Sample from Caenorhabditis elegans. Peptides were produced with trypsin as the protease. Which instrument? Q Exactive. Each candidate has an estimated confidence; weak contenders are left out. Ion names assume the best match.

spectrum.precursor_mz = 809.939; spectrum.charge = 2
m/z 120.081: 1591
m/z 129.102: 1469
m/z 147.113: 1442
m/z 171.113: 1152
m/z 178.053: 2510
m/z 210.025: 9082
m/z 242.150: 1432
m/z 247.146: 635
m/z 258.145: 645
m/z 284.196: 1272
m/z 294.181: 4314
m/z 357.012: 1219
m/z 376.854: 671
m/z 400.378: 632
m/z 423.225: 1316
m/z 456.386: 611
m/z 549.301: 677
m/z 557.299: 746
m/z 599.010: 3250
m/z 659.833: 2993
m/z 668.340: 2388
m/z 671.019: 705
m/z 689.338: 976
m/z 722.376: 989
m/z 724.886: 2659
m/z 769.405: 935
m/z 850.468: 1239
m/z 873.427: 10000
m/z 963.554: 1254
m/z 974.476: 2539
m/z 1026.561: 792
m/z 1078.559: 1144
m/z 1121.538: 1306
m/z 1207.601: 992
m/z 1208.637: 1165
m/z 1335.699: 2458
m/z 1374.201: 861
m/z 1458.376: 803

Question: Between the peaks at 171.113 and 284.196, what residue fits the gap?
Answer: The gap amounts to 113.083; the matching residue is leucine or isoleucine (L/I) at residue mass 113.084.

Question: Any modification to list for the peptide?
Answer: None to report.

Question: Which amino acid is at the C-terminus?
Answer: K, that is, lysine.

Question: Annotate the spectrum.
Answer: y1 +K (147.113); y2 +F (294.181); y3 +E (423.225); y6 +EAV (722.376); y7 +K (850.468); y8 +L (963.554); y9 +D (1078.559); y10 +E (1207.601); y11 +Q (1335.699); y11++ (668.340); y12++ +I (724.886); b2 +GL (171.113); b3 +I (284.196); b7 (769.405); b9 +KE (1026.561); b10++ +A (549.301); y1-H2O (129.102); y11-NH3++ (659.833); internal IQ (242.150); internal KE (258.145); imm. F (120.081)

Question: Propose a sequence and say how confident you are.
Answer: GLIQEDLKEAVEFK, 0.99
Likely also present: ISLDAFTPSPGMQTR [z=2] - y6 (689.338); y8 (873.427); y9 (974.476); y10 (1121.538)